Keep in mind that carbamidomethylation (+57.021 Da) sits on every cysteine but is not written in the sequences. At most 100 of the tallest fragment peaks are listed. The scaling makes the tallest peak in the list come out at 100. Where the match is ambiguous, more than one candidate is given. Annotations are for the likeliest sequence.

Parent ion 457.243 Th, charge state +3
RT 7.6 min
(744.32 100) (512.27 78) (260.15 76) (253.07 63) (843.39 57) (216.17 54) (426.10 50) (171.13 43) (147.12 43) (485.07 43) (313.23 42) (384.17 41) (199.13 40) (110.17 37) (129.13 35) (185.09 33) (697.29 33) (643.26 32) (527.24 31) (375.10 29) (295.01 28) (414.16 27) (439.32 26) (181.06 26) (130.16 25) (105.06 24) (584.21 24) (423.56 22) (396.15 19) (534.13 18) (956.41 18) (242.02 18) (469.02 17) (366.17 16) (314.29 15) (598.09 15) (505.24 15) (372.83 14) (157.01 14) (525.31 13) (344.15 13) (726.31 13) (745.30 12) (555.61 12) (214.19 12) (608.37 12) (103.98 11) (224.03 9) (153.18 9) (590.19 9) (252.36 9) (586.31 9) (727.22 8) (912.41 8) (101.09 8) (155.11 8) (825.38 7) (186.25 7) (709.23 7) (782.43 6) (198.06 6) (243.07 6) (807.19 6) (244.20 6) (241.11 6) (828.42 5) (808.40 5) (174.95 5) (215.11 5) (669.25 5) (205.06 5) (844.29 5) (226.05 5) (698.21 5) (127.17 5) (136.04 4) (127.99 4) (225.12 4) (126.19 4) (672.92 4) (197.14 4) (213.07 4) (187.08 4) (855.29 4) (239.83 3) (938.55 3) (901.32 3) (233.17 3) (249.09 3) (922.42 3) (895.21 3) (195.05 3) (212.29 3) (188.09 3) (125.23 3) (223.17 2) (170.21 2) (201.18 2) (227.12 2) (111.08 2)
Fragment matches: y(1) 147.12 | y(2) 260.15 | y(3) 375.10 | y(4) 512.27 | y(5) 643.26 | y(6) 744.32 | y(6)^2 372.83 | y(7) 843.39 | y(8) 956.41 | y(10)^2 586.31 | y(11)^3 423.56 | b(2) 199.13 | b(4) 414.16 | b(5) 527.24 | b(10)^2 555.61 | y(1)-H2O 129.13 | y(6)-H2O 726.31 | y(7)-H2O 825.38 | b(2)-H2O 181.06 | b(4)-H2O 396.15 | a(2) 171.13 | imm. M 103.98 | imm. H 110.17 | y(6)+i 745.30 | y(7)+i 844.29
Leading candidate: TPSQLVTMHDLK
Estimated confidence: 99%
Molecular formula: C59H100N16O19S
Bonds covered: 10 of 11
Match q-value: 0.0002

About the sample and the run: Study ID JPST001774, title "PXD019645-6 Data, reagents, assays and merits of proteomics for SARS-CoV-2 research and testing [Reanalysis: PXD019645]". Cleavage enzyme: trypsin. Instrument for these spectra: Orbitrap Fusion Lumos. Expect fragment mass errors of up to 0.5 m/z.